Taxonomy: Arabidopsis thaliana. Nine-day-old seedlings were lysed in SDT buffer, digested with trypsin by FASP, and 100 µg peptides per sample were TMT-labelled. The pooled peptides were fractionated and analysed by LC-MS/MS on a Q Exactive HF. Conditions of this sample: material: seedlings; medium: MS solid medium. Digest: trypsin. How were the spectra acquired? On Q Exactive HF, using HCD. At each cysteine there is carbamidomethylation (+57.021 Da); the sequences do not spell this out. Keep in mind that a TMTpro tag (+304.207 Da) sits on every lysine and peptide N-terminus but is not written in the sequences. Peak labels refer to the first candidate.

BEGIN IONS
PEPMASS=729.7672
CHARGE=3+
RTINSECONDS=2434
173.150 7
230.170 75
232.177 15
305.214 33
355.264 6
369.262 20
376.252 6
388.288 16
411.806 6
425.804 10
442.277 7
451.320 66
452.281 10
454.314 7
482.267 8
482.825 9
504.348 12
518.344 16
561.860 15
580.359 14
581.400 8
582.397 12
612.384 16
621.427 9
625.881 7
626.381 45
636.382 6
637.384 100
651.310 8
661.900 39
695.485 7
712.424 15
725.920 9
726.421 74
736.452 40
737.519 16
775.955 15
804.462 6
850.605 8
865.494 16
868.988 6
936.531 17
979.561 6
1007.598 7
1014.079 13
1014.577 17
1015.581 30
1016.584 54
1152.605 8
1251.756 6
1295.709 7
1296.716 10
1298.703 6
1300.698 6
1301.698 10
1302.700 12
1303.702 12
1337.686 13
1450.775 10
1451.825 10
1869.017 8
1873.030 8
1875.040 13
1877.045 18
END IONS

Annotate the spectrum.
mz,ion
305.214,whole tag
369.262,b(1)++
425.804,b(2)++
451.320,y(1)
454.314,b(3)++
482.825,b(4)++
518.344,b(5)++
561.860,b(6)++
580.359,y(2)
626.381,b(7)++
637.384,y(3)
661.900,b(8)++
726.421,b(9)++
736.452,y(4)
737.519,b(1)
775.955,b(10)++
804.462,b(11)++
850.605,b(2)
865.494,y(5)
868.988,b(12)++
936.531,y(6)
1152.605,y(8)
1251.756,b(7)
1337.686,y(11)
1450.775,y(12)
1451.825,b(9)

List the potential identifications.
{"KIGGASEAEVGEK": "99%"}

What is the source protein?
Chaperonin CPN60, mitochondrial (CPN60, P29197), residues 410 to 422 (shared; other genes: 1).

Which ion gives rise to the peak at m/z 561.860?
Peak at m/z 561.860, assigned b(6)++: the first 6 residues (KIGGAS), charge 2+.

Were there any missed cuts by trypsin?
Uncut after K1; total 1.

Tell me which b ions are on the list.
b1, b2, b3, b4, b5, b6, b7, b8, b9, b10, b11 and b12.